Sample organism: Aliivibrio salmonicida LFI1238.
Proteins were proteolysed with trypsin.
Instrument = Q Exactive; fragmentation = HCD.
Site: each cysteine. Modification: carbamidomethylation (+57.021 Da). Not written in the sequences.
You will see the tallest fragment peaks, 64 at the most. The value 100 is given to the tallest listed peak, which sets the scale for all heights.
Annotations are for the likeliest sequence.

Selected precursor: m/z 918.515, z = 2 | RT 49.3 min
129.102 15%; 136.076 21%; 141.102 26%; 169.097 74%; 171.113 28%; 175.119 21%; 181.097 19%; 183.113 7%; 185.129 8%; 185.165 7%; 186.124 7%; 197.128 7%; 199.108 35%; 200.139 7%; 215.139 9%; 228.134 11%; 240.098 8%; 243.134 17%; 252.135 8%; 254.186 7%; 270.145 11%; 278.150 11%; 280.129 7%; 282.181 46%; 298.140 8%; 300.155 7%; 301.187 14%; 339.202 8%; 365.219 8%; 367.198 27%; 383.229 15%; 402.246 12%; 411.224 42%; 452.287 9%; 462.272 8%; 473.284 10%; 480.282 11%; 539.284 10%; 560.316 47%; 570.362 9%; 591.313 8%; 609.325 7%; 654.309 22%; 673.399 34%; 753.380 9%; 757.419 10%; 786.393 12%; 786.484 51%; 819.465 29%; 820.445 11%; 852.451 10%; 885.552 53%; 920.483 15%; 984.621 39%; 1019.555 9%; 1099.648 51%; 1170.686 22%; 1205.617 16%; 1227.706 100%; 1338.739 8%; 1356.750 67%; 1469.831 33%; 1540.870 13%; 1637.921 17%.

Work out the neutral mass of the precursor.
From (m/z − 1.00728) × 2 we get 1835.015 Da.

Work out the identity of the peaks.
y1 +R 175.12
y4 +GVA 402.25
y5 +A 473.28
y6 +S 560.32
y7 +I 673.40
y8 +L 786.48
y9 +V 885.55
y10 +V 984.62
y11 +D 1099.65
y12 +A 1170.69
y13 +G 1227.71
y14 +E 1356.75
y15 +L 1469.83
y16 +A 1540.87
y17 +P 1637.92
y17(2+) 819.47
b2 +PT 199.11
b4 +PA 367.20
b5 +L 480.28
b6 +E 609.33
y14-18 1338.74
b2-18 181.10
b3-18 278.15
b5-18 462.27
b6-18 591.31
a2 171.11
a4 339.20
a5 452.29
int. PA-28 141.10
int. PA 169.10
int. AL 185.13
int. LE-28 215.14
int. AGV 228.13
int. LE 243.13
int. TPA-18 252.14
int. TPA 270.15
int. PAL 282.18
int. LEG 300.16
int. TPAL 383.23
int. PALE 411.22
int. PALEGA 539.28

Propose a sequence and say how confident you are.
PTPALEGADVVLISAGVAR
Confidence: secure

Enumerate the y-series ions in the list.
y1, y4, y5, y6, y7, y8, y9, y10, y11, y12, y13, y14, y15, y16 and y17.

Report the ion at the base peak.
The m/z 1227.706 peak is y13, meaning the last 13 residues (GADVVLISAGVAR), charge 1+.

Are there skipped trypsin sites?
No missed sites.